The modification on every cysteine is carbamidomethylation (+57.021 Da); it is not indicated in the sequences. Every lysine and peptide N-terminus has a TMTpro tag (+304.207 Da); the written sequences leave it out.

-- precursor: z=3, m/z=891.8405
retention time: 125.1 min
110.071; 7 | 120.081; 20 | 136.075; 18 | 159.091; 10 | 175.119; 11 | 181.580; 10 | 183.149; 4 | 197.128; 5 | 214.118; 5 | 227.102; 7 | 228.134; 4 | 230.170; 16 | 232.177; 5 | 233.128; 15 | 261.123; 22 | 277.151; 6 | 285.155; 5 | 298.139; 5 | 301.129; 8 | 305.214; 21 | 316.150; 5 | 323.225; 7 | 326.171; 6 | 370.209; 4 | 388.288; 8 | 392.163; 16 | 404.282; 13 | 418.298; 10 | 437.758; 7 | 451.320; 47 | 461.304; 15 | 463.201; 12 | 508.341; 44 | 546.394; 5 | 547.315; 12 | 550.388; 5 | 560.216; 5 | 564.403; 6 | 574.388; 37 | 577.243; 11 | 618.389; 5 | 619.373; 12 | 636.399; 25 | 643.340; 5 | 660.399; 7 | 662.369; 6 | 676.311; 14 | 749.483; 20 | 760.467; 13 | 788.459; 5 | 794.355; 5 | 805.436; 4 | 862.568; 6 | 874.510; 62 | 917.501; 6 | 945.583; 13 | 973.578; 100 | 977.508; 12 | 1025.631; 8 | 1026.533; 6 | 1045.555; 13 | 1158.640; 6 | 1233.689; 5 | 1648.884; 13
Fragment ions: y1 +K (451.320) | y2 +G (508.341) | y3 +Q (636.399) | y4 +I (749.483) | y5 +L (862.568) | y6 +Y (1025.631) | b1 +V (404.282) | b2 +G (461.304) | b3 +I (574.388) | b4 +W (760.467) | b5 +N (874.510) | b6 +V (973.578) | b8 +PY (1233.689) | b12 (1648.884) | y3-H2O (618.389) | y3-NH3 (619.373) | a3 (546.394) | a6 (945.583) | VP internal (197.128) | NV internal (214.118) | PY-CO internal (233.128) | PY internal (261.123) | ANV internal (285.155) | WN internal (301.129) | PYM internal (392.163) | PYMA internal (463.201) | PYMAN internal (577.243) | PYMANV internal (676.311) | immonium Y (136.075) | immonium W (159.091) | tag ion (305.214)
Match: VGIWNVPYMANVYLIQGK
Probability correct: 0.99
PTMs: only the fixed ones
Formula: C114[13C]14H199N25[15N]4O30S
Theoretical neutral mass: 2672.5009 Da
Share of listed intensity explained: 71%
Protein match: Procollagen-lysine,2-oxoglutarate 5-dioxygenase 2 (Plod2, Q9R0B9)
Location: 453-470
Neutral mass: 2672.500 Da

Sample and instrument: Sampled organism(s): Mus musculus. Sample details: material: chondrocytes; extract: total protein (unenriched); fraction: 06. Proteolysis: trypsin. MS used: Orbitrap Fusion Lumos.